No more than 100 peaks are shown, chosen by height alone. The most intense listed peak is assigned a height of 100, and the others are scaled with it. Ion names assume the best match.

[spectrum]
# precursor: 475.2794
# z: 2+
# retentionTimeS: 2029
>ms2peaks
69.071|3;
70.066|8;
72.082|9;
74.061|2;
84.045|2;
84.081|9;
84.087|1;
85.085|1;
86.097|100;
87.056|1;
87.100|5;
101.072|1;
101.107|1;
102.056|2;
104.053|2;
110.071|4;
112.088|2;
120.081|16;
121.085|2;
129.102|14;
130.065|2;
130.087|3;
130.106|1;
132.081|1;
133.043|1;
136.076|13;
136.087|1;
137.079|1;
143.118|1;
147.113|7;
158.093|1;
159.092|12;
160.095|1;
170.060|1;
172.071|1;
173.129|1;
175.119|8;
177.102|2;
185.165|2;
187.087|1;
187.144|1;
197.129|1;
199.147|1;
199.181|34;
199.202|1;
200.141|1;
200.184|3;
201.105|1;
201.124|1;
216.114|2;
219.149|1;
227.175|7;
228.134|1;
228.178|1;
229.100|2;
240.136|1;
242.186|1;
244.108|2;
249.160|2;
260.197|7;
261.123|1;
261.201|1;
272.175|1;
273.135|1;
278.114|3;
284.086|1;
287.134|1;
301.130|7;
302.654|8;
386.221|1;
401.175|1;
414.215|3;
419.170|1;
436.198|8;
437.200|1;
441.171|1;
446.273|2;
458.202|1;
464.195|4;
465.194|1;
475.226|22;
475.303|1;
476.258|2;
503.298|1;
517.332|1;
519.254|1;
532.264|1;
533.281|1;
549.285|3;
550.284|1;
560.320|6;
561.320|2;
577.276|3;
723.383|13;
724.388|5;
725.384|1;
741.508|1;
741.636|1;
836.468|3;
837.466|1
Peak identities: 86.097 [imm. L/I], 199.181 [a2], 129.102 [y1-H2O], 723.383 [y6], 136.076 [imm. Y], 159.092 [imm. W], 84.081 [imm. K-NH3], 227.175 [b2], 147.113 [y1], 260.197 [y2], 301.130 [int(GGW)], 560.320 [y5], 87.100 [imm. L/I 13C], 724.388 [y6 13C], 464.195 [int(YGGW)], 414.215 [int(GGWL)], 836.468 [y7], 130.087 [y1-NH3], 278.114 [int(YGG)], 200.184 [a2 13C], 244.108 [int(GW)], 446.273 [y3], 561.320 [y5 13C], 216.114 [int(GW-CO)], 242.186 [y2-H2O], 130.106 [y1-H2O 13C], 228.178 [b2 13C], 261.201 [y2 13C], 837.466 [y7 13C], 503.298 [y4], 160.095 [imm. W 13C], 137.079 [imm. Y 13C], 85.085 [imm. K-NH3 13C], 101.107 [imm. K]
Top hit: ILYGGWLK
Assignment confidence: high
Modifications: none; Elemental formula: C48H72N10O10; Calculated mass: 948.5433 Da; Precursor mass error: +1.0 ppm; Explained intensity: 64%; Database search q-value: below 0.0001; Source protein: Beta-ureidopropionase (EmuJ_000482700, A0A068XZC7); Precursor neutral mass: 948.544 Da

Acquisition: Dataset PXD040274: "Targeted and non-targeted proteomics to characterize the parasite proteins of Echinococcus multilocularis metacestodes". Sample from Echinococcus multilocularis. For digestion, trypsin was used. Note that fragmentation was by HCD.